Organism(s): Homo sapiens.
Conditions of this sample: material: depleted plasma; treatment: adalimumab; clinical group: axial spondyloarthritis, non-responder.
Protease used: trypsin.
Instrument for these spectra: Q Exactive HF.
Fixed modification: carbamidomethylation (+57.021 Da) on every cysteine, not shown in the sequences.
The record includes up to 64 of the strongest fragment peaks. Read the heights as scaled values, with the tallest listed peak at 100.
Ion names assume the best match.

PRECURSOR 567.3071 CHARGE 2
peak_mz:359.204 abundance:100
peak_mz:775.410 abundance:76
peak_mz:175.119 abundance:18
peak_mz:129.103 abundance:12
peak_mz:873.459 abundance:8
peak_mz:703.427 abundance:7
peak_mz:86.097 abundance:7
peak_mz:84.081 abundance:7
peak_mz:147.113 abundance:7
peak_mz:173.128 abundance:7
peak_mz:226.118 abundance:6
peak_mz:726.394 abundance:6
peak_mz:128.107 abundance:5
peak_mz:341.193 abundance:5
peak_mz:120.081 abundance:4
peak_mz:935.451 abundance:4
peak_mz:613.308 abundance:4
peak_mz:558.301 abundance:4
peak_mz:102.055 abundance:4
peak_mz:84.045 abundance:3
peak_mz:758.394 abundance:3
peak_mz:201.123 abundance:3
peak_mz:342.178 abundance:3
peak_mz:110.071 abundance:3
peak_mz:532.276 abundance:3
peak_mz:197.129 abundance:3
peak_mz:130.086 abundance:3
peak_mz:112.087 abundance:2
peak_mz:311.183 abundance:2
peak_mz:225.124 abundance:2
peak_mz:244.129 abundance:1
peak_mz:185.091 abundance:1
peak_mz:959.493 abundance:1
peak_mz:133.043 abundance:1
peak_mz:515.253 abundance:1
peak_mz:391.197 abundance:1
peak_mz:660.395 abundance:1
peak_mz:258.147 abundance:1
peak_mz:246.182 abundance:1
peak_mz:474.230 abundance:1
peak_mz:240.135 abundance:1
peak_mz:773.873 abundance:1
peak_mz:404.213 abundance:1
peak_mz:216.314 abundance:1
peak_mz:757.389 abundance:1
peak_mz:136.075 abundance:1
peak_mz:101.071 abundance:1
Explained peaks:
  359.20 y3+
  775.41 b7+
  175.12 y1+
  873.46 y7-NH3+
  86.10 imm. L/I
  226.12 b3-H2O+
  726.39 y6-NH3+
  341.19 y3-H2O+
  120.08 imm. F
  613.31 y5-NH3+
  558.30 precursor-H2O++
  342.18 y3-NH3+
  112.09 imm. R-NH3
  244.13 b3+
  185.09 int. PS
  959.49 b9+
  391.20 b4+
  474.23 y4+
Interpretation: GSVFLRN(deam)PSR
Conf.: secure
Elemental formula: C49H80N16O15
Error: +0.7 ppm
Backbone bonds with an ion: 5 of 9
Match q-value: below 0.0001
Observed mass: 1132.600 Da